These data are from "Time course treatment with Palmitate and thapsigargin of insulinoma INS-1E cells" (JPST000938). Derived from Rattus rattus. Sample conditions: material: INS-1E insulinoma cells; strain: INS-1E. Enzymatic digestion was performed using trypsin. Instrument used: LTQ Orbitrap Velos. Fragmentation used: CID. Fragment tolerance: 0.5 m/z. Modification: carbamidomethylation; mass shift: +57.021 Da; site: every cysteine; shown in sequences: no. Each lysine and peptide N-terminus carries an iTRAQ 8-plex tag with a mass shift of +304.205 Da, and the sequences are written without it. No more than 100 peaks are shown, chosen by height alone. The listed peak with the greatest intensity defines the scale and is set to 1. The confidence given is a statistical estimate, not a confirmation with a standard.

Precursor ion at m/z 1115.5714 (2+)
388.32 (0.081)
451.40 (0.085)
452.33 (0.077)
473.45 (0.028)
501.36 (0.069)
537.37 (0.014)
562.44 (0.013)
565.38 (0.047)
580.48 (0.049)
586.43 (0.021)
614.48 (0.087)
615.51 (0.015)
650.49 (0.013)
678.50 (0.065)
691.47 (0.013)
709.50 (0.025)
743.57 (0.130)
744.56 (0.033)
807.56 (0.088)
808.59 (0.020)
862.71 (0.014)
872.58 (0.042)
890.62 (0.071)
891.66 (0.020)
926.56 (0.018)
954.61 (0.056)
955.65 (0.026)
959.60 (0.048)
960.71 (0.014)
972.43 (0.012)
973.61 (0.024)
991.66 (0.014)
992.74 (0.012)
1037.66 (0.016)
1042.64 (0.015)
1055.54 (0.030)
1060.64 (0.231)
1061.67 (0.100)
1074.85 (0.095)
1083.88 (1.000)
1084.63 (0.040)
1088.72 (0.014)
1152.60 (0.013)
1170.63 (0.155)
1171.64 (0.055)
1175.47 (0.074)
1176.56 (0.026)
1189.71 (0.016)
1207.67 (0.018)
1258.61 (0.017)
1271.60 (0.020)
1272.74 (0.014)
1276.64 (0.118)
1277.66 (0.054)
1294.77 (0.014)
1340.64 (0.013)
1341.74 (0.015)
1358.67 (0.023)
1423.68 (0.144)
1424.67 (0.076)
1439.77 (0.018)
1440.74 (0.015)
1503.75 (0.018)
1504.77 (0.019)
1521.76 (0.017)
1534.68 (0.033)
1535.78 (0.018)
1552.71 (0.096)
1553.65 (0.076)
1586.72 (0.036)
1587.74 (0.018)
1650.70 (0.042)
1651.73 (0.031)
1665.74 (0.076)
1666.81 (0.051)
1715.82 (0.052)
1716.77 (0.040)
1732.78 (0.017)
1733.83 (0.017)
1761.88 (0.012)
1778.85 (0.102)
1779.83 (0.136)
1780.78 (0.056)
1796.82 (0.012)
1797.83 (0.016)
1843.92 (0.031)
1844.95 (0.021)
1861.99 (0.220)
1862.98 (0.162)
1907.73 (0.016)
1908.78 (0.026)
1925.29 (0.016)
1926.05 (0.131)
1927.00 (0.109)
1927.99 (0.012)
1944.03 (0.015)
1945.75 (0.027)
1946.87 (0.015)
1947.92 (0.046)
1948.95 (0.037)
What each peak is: 451.40 y1+; 565.38 b2+; 580.48 y2+; 678.50 b3+; 709.50 y3+; 807.56 b4+; 808.59 b4+ 13C; 872.58 y4+; 954.61 b5+; 955.65 b5+ 13C; 959.60 y5+; 960.71 y5+ 13C; 1055.54 b6+; 1060.64 y6+; 1061.67 y6+ 13C; 1170.63 b7+; 1171.64 b7+ 13C; 1175.47 y7+; 1176.56 y7+ 13C; 1276.64 y8+; 1277.66 y8+ 13C; 1358.67 b9+; 1423.68 y9+; 1424.67 y9+ 13C; 1534.68 y10-H2O+; 1552.71 y10+; 1553.65 y10+ 13C; 1650.70 b11+; 1651.73 b11+ 13C; 1665.74 y11+; 1666.81 y11+ 13C; 1778.85 y12+; 1779.83 b12+; 1780.78 b12+ 13C
Possible identities:
#1 M(ox)LLEFTDTSYEEK - secure
Mods: oxidation on M1
Elemental formula: C85[13C]14H156N20[15N]2O33S
Matched intensity: 42%
Bonds covered: 12 of 12
Observed mass: 2229.128 Da
Stretches of unproven order: none